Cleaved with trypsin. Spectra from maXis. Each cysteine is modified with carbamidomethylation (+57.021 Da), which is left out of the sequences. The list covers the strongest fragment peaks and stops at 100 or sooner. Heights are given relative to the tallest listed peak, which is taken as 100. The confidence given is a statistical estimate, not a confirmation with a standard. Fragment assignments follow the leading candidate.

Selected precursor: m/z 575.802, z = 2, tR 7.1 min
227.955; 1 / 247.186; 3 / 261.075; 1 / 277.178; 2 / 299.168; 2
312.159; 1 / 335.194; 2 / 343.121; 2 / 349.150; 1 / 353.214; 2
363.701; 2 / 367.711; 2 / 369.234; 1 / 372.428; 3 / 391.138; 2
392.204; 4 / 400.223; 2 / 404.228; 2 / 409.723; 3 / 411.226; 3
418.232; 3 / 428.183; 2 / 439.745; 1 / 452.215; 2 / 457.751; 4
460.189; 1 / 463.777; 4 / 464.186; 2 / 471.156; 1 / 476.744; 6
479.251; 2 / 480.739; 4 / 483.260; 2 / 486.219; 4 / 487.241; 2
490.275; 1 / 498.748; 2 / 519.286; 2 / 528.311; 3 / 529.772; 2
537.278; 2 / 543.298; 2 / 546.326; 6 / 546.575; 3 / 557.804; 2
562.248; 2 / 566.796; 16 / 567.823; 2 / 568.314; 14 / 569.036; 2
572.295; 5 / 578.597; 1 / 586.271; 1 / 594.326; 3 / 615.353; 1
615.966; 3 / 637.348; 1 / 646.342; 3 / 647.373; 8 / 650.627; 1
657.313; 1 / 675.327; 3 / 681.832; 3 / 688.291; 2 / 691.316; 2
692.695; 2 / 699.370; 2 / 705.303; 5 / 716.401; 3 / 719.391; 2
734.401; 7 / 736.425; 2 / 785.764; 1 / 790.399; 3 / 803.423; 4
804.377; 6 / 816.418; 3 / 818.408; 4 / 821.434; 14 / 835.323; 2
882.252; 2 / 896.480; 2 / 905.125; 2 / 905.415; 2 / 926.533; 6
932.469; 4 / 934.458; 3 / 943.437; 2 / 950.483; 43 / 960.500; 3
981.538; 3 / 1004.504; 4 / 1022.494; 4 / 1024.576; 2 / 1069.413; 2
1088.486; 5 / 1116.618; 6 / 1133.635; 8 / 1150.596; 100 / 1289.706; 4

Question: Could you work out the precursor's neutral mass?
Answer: 1149.589 Da, found by subtracting 1.00728 from the m/z and multiplying the difference by 2.

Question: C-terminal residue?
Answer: K, lysine.

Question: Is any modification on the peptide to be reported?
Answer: None.

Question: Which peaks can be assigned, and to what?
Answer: y4 418.232; y5 546.326; y6 647.373; y7 734.401; y7^2 367.711; y8 821.434; y8^2 411.226; y9 950.483; b8 790.399; b9 905.415; b10 1004.504; y4-H2O 400.223; y5-H2O 528.311; y7-H2O 716.401; y8-H2O 803.423; y9-H2O 932.469; b3-H2O 312.159; b5-H2O 486.219; parent-H2O^2 566.796; parent 1150.596

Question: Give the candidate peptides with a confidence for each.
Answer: SIESSTKGDVK [very high]